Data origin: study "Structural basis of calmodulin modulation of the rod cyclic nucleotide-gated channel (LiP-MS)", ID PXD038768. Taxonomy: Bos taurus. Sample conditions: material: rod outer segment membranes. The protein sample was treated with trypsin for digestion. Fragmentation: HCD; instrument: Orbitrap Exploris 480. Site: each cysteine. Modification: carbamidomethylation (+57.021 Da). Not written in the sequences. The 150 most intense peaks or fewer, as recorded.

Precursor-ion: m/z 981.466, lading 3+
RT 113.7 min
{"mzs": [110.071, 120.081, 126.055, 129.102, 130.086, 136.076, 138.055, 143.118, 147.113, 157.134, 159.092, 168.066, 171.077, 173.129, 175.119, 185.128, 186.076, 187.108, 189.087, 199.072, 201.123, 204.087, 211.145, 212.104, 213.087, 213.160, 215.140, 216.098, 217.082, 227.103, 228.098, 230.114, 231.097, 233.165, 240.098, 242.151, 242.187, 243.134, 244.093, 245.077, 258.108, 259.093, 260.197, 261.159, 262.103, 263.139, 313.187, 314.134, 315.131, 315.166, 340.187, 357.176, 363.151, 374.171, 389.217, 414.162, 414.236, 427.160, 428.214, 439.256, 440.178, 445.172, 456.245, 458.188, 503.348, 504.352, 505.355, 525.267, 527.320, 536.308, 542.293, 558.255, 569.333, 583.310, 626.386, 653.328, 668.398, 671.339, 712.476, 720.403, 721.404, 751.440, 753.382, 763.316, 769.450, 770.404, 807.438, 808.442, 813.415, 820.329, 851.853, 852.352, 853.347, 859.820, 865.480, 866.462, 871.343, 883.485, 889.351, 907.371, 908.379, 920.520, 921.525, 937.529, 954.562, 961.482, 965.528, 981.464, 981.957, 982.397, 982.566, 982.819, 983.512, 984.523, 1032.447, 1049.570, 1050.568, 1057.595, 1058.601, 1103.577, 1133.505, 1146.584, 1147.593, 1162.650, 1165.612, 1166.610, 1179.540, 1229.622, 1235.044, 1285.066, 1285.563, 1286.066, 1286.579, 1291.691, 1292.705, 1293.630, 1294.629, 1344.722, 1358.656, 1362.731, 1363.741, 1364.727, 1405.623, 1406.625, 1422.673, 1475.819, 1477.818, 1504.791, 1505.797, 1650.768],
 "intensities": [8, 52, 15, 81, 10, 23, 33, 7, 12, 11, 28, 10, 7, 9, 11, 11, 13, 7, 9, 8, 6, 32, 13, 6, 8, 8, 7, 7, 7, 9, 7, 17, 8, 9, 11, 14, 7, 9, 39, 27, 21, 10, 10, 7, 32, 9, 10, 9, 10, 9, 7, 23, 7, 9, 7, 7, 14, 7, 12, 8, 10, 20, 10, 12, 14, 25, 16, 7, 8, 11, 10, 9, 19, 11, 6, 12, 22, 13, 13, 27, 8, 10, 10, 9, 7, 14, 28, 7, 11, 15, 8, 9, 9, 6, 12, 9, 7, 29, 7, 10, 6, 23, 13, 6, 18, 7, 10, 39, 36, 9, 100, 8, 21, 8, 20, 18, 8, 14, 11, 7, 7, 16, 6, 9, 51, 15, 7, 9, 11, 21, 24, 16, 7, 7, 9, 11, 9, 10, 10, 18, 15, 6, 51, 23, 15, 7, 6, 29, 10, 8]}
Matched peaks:
262.103  y2
363.151  y3
763.316  y7
820.329  y8
907.371  y9
261.159  b2
712.476  b6
1057.595  b9
1291.691  b11
1362.731  b12
1475.819  b13
244.093  y2-H2O
245.077  y2-NH3
889.351  y9-H2O
1344.722  b12-H2O
233.165  a2
981.464  parent+++
120.081  immonium F
908.379  y9 iso1
1058.601  b9 iso1
1292.705  b11 iso1
1363.741  b12 iso1
Peptide: FLKPLIDTEFSAIEGSGTESGPTDSTQD (prob. 90%)
Explained intensity: 17%
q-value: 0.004
From protein: Cyclic nucleotide-gated channel alpha-1 (CNGA1, Q00194)
Protein positions: 663-690
Neutral mass: 2941.376 Da
Order taken from the database: F1-L2, K3-I6, D7-E9, F10-S11, E14-E19, P22-S25, Q27-D28